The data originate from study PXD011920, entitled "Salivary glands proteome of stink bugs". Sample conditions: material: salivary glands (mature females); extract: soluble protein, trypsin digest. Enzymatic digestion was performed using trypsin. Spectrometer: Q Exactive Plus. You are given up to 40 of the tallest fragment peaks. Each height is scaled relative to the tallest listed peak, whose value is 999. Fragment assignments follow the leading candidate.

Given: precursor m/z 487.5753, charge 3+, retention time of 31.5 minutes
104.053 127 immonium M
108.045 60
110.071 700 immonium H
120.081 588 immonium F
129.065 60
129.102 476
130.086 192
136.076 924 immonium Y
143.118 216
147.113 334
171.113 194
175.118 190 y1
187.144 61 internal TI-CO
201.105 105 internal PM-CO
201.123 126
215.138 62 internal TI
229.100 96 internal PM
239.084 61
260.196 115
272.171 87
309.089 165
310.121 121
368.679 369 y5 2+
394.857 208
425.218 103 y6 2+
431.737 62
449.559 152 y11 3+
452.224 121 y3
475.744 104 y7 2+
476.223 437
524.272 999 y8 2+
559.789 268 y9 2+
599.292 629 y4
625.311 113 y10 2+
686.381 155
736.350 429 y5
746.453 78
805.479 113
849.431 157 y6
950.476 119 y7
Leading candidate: NPMAPTIHFNYR (confidence 99%)
Precursor mass error: +0.7 ppm | Matched intensity: 66% | Bond coverage: 10 of 11 | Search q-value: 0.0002 | Observed mass: 1459.704 Da | Residues whose order the peaks leave open: N10-Y11